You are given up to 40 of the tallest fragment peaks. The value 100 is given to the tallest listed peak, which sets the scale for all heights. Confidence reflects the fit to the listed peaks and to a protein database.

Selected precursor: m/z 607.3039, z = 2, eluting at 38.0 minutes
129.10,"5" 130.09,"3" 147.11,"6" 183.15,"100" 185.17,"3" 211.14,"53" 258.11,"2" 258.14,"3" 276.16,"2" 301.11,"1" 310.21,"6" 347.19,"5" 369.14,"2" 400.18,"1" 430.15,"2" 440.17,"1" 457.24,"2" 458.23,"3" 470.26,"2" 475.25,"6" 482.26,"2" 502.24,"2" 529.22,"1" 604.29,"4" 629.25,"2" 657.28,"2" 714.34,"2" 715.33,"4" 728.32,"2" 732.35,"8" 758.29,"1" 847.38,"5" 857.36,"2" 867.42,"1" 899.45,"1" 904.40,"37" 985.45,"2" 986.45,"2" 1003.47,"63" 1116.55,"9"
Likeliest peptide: PIVGDQEQAEK
Probability: 0.99
Calculated monoisotopic mass: 1212.5986 Da
Precursor mass error: -4.4 ppm
Share of listed intensity explained: 94%
Bond coverage: 10 of 10
Organism: Homo sapiens
Neutral mass: 1212.593 Da
Order taken from the database: none
Labelled peaks: {"y1-18": 129.10, "y1-17": 130.09, "y1": 147.11, "a2": 183.15, "b2": 211.14, "int QE": 258.11, "y2-18": 258.14, "y2": 276.16, "int GDQ": 301.11, "b3": 310.21, "y3": 347.19, "int VGDQ": 400.18, "int GDQE": 430.15, "y4-18": 457.24, "y4-17": 458.23, "y4": 475.25, "b5": 482.26, "y9^2+": 502.24, "y5": 604.29, "y6-18": 714.34, "y6-17": 715.33, "y6": 732.35, "y7": 847.38, "b8": 867.42, "y8": 904.40, "y9-18": 985.45, "y9-17": 986.45, "y9": 1003.47, "y10": 1116.55}

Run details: Sample organism: Homo sapiens. Experimental condition: material: ejaculated spermatozoa. Fragmentation was done with HCD.